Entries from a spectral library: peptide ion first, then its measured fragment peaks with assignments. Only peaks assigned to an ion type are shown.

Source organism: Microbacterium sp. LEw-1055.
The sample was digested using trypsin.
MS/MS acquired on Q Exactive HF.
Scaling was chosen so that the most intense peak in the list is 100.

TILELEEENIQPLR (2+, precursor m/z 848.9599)
158.092 : 4 <y1-NH3>
175.119 : 41 <y1>
183.150 : 11 <internal-PL-CO>
187.144 : 100 <a2>
197.129 : 3 <b2-H2O>
211.144 : 7 <internal-PL>
215.139 : 82 <b2>
243.134 : 45 <internal-LE>
259.092 : 3 <internal-EE>
310.213 : 3 <b3-H2O>
328.224 : 15 <b3>
356.218 : 9 <internal-ILE>
368.229 : 9 <y3-NH3>
385.256 : 45 <y3>
439.255 : 3 <b4-H2O>
457.264 : 12 <b4>
495.303 : 3 <y4-H2O>
496.288 : 4 <y4-NH3>
513.314 : 17 <y4>
626.398 : 4 <y5>
740.441 : 11 <y6>
869.485 : 10 <y7>
998.528 : 22 <y8>
1127.567 : 29 <y9>
1240.654 : 20 <y10>
1369.691 : 13 <y11>
1482.786 : 15 <y12>
Conf.: very high, 99%